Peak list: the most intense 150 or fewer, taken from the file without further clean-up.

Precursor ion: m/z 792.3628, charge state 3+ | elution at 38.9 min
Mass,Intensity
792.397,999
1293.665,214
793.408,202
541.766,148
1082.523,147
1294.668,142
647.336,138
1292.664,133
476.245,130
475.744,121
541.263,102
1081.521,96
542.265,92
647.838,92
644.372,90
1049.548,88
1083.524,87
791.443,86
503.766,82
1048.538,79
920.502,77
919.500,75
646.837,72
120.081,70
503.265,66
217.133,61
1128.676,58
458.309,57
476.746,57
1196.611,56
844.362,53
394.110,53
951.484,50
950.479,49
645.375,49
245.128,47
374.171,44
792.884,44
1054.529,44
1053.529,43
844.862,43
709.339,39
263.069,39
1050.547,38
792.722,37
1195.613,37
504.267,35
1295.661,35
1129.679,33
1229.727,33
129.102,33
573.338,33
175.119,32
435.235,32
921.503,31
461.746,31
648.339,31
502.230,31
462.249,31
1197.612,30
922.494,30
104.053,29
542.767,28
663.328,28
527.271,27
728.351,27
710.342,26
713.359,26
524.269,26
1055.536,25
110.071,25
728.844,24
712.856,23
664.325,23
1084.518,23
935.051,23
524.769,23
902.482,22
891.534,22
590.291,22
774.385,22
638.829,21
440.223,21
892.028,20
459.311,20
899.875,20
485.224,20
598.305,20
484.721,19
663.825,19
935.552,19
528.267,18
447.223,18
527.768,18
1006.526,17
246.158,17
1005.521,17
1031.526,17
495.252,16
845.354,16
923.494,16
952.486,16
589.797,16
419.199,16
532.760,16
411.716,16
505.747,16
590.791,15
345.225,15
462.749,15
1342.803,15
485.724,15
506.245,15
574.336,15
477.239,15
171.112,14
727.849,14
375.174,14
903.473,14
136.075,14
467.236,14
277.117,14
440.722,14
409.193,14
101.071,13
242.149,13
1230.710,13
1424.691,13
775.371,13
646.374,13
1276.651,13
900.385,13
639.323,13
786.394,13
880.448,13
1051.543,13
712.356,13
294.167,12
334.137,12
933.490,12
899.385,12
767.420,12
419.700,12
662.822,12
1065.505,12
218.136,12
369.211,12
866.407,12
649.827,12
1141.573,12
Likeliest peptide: LGFELQPCDMTEEDMVFSKR (highly likely, 90%)
Mass error: +0.9 ppm
Share of listed intensity explained: 5%
Bonds covered: 5 of 19
Taxon: Akkermansia muciniphila
Neutral mass: 2374.067 Da
Annotation:
101.071: Imm-Q
104.053: Imm-M
120.081: Imm-F
171.112: b2
175.119: y1
447.223: b4
767.420: y6
844.362: y14 2+
844.862: y14 2+ iso1
899.385: y15-H2O 2+
899.875: y15-NH3 2+
Likely interfering peptide: HRDKGDLGAMPFEQFADLVAR, 3+, precursor 791.74. Ions: y2 246.158, b2 294.167, y3 345.225, b3 409.193, y4 458.309, y5 573.338, y6 644.372, b6 709.339, y7 791.443, y8 919.500, b9 950.479, y9 1048.538, b10 1081.521, y10 1195.613, y11 1292.664

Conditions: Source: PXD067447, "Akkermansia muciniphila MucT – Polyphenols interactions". The analysed material came from Akkermansia muciniphila ATCC BAA-835. Digestion protease: trypsin. The instrument was Orbitrap Exploris 480, and the fragmentation method was HCD.